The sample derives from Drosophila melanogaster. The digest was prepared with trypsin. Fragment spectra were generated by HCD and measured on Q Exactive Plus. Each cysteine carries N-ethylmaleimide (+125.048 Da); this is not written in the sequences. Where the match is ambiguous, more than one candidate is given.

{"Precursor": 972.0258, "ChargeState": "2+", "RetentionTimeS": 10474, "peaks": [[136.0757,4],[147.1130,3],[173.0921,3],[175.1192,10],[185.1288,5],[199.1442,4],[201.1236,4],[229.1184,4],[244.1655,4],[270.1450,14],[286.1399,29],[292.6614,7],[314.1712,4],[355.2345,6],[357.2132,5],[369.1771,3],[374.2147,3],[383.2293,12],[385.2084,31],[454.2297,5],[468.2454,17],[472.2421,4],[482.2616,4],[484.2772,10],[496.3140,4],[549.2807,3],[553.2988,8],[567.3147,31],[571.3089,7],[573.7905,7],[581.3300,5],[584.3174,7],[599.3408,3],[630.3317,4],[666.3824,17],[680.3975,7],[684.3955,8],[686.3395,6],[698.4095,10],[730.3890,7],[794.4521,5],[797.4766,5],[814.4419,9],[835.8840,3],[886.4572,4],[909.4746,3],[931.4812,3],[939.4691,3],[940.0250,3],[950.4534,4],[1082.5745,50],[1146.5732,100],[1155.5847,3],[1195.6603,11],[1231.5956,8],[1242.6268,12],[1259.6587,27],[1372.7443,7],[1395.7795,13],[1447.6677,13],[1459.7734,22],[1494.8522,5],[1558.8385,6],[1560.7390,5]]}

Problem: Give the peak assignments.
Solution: y1 = 175.12 | y5 = 549.28 | y6 = 686.34 | y8 = 886.46 | y10 = 1146.57 | y10^2+ = 573.79 | y11 = 1259.66 | y11^2+ = 630.33 | y12 = 1372.74 | y13 = 1459.77 | y13^2+ = 730.39 | y14 = 1558.84 | b3 = 286.14 | b4 = 385.21 | b5 = 484.28 | b6 = 571.31 | b7 = 684.40 | b8 = 797.48 | y10-CH4SO = 1082.57 | y11-CH4SO = 1195.66 | y11-NH3 = 1242.63 | y13-CH4SO = 1395.78 | y14-CH4SO = 1494.85 | b6-H2O = 553.30 | b7-H2O = 666.38 | a4 = 357.21 | parent-CH4SO^2+ = 940.03 | int. VV = 199.14 | int. SL = 201.12 | int. DVV = 314.17 | imm Y = 136.08

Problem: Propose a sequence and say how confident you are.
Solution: ADVVVSLLPYSLHGM(ox)VAR 99%

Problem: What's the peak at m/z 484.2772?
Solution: The peak at m/z 484.2772 is b5: the first 5 residues (ADVVV), charge 1+.

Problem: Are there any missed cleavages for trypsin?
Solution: None were missed.

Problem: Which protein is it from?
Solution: Alpha-aminoadipic semialdehyde synthase, mitochondrial (BEST:CK02318, Q6NP53), residues 587 to 604; number of other genes with the same peptide: 1.

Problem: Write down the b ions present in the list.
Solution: b3, b4, b5, b6, b7 and b8.